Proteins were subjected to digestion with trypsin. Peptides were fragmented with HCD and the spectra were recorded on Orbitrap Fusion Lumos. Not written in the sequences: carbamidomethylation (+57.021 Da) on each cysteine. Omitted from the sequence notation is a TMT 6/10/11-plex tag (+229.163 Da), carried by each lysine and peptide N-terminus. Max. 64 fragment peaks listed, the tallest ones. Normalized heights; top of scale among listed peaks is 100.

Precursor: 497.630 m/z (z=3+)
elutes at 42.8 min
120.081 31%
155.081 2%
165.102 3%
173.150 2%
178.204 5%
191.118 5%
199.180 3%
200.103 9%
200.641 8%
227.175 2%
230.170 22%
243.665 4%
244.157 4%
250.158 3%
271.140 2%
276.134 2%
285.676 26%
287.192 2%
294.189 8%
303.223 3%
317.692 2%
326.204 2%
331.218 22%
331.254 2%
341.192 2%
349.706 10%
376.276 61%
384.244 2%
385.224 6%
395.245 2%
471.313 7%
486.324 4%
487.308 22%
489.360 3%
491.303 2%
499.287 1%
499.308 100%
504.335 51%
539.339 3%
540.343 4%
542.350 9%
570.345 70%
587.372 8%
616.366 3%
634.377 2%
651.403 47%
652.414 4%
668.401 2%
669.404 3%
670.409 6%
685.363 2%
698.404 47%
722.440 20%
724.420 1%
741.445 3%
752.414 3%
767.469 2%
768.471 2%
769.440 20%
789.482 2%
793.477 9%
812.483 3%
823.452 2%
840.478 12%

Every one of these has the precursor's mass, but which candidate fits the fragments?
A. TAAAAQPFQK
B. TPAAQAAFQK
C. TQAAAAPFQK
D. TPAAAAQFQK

B.

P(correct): 0.99
Assigned peaks: y1+ = 376.28 | y2+ = 504.34 | y3+ = 651.40 | y3++ = 326.20 | y4+ = 722.44 | y5+ = 793.48 | b1+ = 331.22 | b3+ = 499.31 | b4+ = 570.35 | b5+ = 698.40 | b6+ = 769.44 | b7+ = 840.48 | y2-H2O+ = 486.32 | y2-NH3+ = 487.31 | y2-NH3++ = 244.16 | y3-NH3+ = 634.38 | y3-NH3++ = 317.69 | b6-NH3+ = 752.41 | b7-NH3+ = 823.45 | a1+ = 303.22 | a3+ = 471.31 | a4+ = 542.35 | a5+ = 670.41 | a6+ = 741.45 | a7+ = 812.48 | int AQ = 200.10 | int AAQ = 271.14 | int FQ = 276.13 | immonium F = 120.08 | tag ion = 230.17